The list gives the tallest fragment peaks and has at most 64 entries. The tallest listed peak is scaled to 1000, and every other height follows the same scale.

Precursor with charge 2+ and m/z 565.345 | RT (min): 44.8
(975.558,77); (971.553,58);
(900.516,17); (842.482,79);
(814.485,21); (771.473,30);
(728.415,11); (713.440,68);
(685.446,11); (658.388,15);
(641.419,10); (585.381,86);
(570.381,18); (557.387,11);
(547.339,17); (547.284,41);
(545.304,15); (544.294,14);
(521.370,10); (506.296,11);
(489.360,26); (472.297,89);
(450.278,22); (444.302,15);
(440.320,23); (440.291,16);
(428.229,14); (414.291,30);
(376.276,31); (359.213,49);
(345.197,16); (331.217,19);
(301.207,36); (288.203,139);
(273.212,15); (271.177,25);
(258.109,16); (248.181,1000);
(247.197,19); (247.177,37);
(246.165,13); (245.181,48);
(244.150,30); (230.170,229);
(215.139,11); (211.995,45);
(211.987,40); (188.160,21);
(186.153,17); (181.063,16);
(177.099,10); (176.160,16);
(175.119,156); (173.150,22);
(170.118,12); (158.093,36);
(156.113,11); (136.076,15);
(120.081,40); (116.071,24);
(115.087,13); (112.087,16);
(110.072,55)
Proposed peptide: [TMT6plex]-ELIQEIR 99%
Modifications: a TMT 6/10/11-plex tag on the N-terminus; Molecular formula: C47[13C]4H89N12[15N]O15; Theoretical neutral mass: 1128.6706 Da; Intensity explained: 35%; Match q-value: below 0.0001; Protein: D-fructose 1,6-bisphosphatase class 2/sedoheptulose 1,7-bisphosphatase (Synpcc7942_0505, Q31QY2); Protein positions: 181-187; Taxon: Synechococcus elongatus; Order taken from the database: none
Peaks accounted for: immonium R-NH3 at 112.087 | y1-NH3 at 158.093 | y1 at 175.119 | whole tag at 230.170 | y2-NH3 at 271.177 | y2 at 288.203 | a1 at 331.217 | b1 at 359.213 | a2 at 444.302 | b2 at 472.297 | y4 at 545.304 | a3 at 557.387 | b3 at 585.381 | y5 at 658.388 | a4 at 685.446 | b4 at 713.440 | y6 at 771.473 | a5 at 814.485 | b5 at 842.482

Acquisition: The sample is from Synechococcus elongatus PCC 7942 = FACHB-805. The study installs and optimizes an orthogonal degron system for inducible, controlled protein degradation in the cyanobacterium Synechococcus elongatus PCC 7942. Proteome-wide effects were assessed by TMT-labelled quantitative proteomics comparing uninduced cultures with cultures induced for 2 h and 4 h, three replicates each, all multiplexed in one run. The sample: strain: PCC 7942; method: TMT labelling, nanoLC-MS/MS Q Exactive HF-X, HCD DDA; mixed conditions: uninduced, 2 h induced, 4 h induced degron system (3 replicates each). Digestion enzyme: trypsin.